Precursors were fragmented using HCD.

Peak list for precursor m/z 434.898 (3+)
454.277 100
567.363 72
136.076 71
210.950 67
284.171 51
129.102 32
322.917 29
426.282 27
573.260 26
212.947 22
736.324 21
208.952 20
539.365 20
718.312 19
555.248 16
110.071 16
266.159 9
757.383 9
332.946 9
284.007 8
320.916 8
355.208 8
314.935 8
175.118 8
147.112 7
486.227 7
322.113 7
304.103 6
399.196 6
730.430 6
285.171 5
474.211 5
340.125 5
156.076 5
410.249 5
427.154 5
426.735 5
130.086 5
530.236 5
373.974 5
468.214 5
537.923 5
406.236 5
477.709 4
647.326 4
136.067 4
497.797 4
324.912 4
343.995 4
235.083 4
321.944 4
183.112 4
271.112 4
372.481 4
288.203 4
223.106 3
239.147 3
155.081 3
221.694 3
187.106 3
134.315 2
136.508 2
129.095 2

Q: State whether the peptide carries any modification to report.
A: Yes, it carries deamidation on N9.

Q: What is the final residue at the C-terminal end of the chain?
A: Lysine [K].

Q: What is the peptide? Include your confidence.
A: RPTVIYSSN[Deamidated]HK (99%)

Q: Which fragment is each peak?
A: 147.11 [y(1) +K], 284.17 [y(2) +H], 399.20 [y(3) +N[Deamidated]], 486.23 [y(4) +S], 573.26 [y(5) +S], 736.32 [y(6) +Y], 355.21 [b(3) +RPT], 454.28 [b(4) +V], 567.36 [b(5) +I], 730.43 [b(6) +Y], 129.10 [y(1)-H2O], 130.09 [y(1)-NH3], 266.16 [y(2)-H2O], 468.21 [y(4)-H2O], 555.25 [y(5)-H2O], 718.31 [y(6)-H2O], 426.28 [a(4)], 539.37 [a(5)], 322.11 [int. SN[Deamidated]H-H2O], 340.13 [int. SN[Deamidated]H], 427.15 [int. SSN[Deamidated]H], 110.07 [imm. H], 136.08 [imm. Y]

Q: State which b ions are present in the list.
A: b3, b4, b5 and b6.

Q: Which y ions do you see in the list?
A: y1, y2, y3, y4, y5 and y6.

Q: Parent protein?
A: DNA damage-binding protein 1 (DDB1, Q16531), residues 655 to 665.